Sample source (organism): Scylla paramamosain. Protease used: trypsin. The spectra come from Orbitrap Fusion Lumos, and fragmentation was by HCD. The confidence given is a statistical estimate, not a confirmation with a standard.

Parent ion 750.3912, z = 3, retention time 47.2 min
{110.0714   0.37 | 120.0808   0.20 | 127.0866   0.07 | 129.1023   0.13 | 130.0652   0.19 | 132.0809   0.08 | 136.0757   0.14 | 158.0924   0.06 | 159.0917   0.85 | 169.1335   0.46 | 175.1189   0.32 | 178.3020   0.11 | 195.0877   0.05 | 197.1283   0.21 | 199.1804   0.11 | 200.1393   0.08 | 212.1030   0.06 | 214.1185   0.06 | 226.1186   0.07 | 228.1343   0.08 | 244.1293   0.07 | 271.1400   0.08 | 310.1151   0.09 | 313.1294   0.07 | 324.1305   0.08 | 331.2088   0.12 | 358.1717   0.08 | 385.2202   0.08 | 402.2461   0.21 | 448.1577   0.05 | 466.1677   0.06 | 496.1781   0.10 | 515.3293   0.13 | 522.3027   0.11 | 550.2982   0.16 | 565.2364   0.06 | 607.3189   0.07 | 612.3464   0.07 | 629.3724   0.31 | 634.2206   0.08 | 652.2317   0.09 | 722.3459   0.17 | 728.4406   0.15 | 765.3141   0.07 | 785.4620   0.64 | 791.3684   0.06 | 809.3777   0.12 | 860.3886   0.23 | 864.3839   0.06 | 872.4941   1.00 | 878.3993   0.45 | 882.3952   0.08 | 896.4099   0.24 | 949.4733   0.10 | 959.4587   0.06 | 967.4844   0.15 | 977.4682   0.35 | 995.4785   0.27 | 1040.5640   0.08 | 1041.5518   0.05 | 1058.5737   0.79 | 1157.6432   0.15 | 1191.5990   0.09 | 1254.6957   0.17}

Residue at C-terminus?
R (arginine).

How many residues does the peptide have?
Peptide length = 22 residues.

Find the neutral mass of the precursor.
Neutral mass: 2248.152 Da; formula: (m/z − 1.00728) × 3.

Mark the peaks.
175.1189,y1 +R
331.2088,y3 +GV
402.2461,y4 +A
515.3293,y5 +I
629.3724,y6 +N
728.4406,y7 +V
785.4620,y8 +G
872.4941,y9 +S
1058.5737,y10 +W
1157.6432,y11 +V
1254.6957,y12 +P
550.2982,b5
607.3189,b6 +G
722.3459,b7 +D
809.3777,b8 +S
896.4099,b9 +S
995.4785,b10 +V
1191.5990,b12 +PV
158.0924,y1-17
385.2202,y4-17
612.3464,y6-17
1040.5640,y10-18
1041.5518,y10-17
791.3684,b8-18
878.3993,b9-18
977.4682,b10-18
199.1804,a2
522.3027,a5
967.4844,a10
169.1335,VP-28 internal
195.0877,HG internal
197.1283,VP internal
200.1393,NI-28 internal
214.1185,VN internal
226.1186,SGV-18 internal
228.1343,NI internal
244.1293,SGV internal
271.1400,GVN internal
310.1151,HGD internal
324.1305,GEH internal
358.1717,SGVN internal
110.0714,imm H
159.0917,imm W

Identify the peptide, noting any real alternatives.
IIGEHGDSSVPVWSGVNIAGVR
Estimated confidence: high, 99%